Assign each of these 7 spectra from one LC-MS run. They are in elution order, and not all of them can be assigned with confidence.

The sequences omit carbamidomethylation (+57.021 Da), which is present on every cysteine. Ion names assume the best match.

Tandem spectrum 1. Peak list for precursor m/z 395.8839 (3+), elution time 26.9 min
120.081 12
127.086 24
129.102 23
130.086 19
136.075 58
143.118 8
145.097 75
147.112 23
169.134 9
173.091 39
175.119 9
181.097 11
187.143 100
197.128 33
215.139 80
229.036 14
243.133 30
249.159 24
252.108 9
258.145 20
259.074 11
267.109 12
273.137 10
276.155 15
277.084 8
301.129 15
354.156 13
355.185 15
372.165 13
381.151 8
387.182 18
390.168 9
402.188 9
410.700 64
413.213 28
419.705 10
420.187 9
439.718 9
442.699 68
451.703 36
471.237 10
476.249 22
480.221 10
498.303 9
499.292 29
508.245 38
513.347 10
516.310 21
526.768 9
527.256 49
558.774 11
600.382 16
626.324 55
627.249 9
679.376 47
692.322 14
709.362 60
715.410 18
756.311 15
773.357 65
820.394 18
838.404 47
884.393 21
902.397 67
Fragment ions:
y1 +K 147.112
y4 +IRP 513.347
y5 +S 600.382
y6 +D 715.410
b2 +HY 301.129
b3 +A 372.165
b4 +V 471.237
y1-H2O 129.102
y1-NH3 130.086
b3-H2O 354.156
a2 273.137
immonium Y 136.075
Proposed sequence: HYAVDSIRPK - very likely, 90%
Calculated mass: 1184.6302 Da
Error: -0.3 ppm
Share of listed intensity explained: 14%
Taxon: Homo sapiens
Likely also present: ATLEM[Oxidation]VNHEK (3+, m/z 396.53): b2 173.091, y2 276.155, y3 413.213, y4 527.256, y5 626.324, y6 773.357, y7 902.397

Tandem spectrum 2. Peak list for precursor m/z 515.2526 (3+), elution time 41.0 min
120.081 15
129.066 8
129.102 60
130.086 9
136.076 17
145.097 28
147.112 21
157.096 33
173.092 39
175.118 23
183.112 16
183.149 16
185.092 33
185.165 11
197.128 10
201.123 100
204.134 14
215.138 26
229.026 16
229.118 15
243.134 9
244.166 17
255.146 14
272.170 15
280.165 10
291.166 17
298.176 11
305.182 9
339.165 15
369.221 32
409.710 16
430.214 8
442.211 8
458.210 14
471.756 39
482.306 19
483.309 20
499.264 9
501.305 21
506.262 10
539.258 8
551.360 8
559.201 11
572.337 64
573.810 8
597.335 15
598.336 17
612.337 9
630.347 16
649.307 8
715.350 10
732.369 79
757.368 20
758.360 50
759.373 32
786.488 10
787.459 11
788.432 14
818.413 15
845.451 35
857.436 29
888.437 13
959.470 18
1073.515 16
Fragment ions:
y1 +K 147.112
y4 +PEK 501.305
y5 +E 630.347
y7 +EE 888.437
y8 +A 959.470
y9 +N 1073.515
b2 +DL 229.118
y1-H2O 129.102
y1-NH3 130.086
y5-H2O 612.337
a2 201.123
Proposed sequence: DLEINAEEEPEKK - near certain, 99%
Calculated mass: 1542.7413 Da
Error: -3.5 ppm
Share of listed intensity explained: 22%
Taxon: Homo sapiens
Likely also present: SPICPALSGK (2+, m/z 515.27): b2 185.092, y2 204.134, y3 291.166, b3 298.176, b4 458.210, y6 572.337, y7 732.369

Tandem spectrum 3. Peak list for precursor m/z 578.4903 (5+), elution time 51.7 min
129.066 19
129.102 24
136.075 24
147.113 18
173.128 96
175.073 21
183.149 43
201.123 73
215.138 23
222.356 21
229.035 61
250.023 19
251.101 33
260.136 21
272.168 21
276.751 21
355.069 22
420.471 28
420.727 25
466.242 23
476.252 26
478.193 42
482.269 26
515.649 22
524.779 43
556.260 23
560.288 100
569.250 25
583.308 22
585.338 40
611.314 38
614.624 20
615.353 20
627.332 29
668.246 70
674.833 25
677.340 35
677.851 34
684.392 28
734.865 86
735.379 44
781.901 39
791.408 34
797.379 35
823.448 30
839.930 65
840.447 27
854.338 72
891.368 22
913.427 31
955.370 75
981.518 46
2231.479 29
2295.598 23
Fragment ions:
y11++ 583.308
y13++ +TS 677.340
y14++ +D 734.865
y15++ +L 791.408
y16++ +P 839.930
y16+++ 560.288
b4 482.269
b5 +E 611.314
b7 +AD 797.379
b10++ +GQE 556.260
Proposed sequence: DRPLEADGQEVPLDTSGSQARPHLSGR - very likely, 90%
Calculated mass: 2887.4173 Da
Error: -0.7 ppm
Share of listed intensity explained: 24%
Taxon: Homo sapiens

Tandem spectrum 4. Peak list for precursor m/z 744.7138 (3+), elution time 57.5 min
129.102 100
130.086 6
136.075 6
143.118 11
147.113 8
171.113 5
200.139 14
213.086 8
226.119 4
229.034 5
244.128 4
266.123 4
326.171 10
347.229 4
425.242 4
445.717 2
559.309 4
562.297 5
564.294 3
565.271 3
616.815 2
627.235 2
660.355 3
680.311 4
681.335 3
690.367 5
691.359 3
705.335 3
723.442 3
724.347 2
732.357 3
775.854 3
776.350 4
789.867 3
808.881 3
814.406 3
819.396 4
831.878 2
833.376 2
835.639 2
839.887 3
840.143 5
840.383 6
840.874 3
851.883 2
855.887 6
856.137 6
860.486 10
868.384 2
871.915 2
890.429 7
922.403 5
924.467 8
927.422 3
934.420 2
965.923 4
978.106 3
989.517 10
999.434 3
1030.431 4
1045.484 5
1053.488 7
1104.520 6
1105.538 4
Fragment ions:
y1 +K 147.113
y7 705.335
y10 +PDQ 1045.484
b10 860.486
y1-H2O 129.102
y1-NH3 130.086
b15-H2O++ 691.359
Proposed sequence: KPPGAAPLGAMPVPDQPSSASEK - toss-up, 60%

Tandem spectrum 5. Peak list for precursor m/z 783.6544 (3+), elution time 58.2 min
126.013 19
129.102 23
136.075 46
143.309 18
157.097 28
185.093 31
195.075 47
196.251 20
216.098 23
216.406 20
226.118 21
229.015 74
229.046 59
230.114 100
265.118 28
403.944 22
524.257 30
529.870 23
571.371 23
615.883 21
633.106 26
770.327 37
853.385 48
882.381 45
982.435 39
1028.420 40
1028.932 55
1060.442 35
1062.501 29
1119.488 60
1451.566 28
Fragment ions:
y3 +WYR 524.257
y6 +AEE 853.385
y7 +E 982.435
y8 +H 1119.488
y17++ 1060.442
b2 +TQ 230.114
immonium Y 136.075
Proposed sequence: TQYEAM[Oxidation]ASSNMHEAEEWYR - likely, 70% / TQYEAMASSNM[Oxidation]HEAEEWYR - long shot, 20%
The site of the modification is ambiguous.
Taxon: Homo sapiens

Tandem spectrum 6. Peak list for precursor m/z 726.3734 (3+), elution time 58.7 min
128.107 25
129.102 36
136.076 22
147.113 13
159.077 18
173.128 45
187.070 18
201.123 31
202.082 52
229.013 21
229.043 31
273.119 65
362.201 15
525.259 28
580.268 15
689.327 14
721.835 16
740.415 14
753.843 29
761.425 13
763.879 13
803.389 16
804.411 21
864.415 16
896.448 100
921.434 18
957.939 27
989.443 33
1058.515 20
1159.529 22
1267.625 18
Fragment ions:
y1 +K 147.113
y3 +TN 362.201
y4 +Y 525.259
y13++ 804.411
y15++ +PS 896.448
b2 +NS 202.082
b3 +A 273.119
y1-H2O 129.102
immonium Y 136.076
Proposed sequence: NSAIPSELNEKQELVYTNK - very likely, 90%
Calculated mass: 2176.1012 Da
Error: -1.3 ppm
Share of listed intensity explained: 43%
Taxon: Homo sapiens

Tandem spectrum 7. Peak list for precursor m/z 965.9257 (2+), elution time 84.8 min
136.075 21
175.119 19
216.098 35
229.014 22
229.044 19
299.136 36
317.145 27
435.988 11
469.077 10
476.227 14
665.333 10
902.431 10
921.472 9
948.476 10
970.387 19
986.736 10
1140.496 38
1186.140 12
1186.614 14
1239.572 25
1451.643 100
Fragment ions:
y1 +R 175.119
y3 +WD 476.227
y7 970.387
y9 +GL 1140.496
y10 +V 1239.572
y12 +PD 1451.643
b2 +SQ 216.098
b3 +T 317.145
b3-H2O 299.136
immonium Y 136.075
Proposed sequence: SQTYPDVGLSYEDWDR - near certain, 99%
Calculated mass: 1929.8381 Da
Error: -0.6 ppm
Share of listed intensity explained: 71%
Taxon: Homo sapiens

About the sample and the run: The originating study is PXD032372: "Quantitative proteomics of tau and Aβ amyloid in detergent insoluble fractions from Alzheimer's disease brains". Taxonomy: Homo sapiens. Sample details: material: frontal cortex; clinical group: Alzheimer's disease. The enzyme used for digestion was trypsin. Spectra were recorded on Orbitrap Eclipse using HCD fragmentation.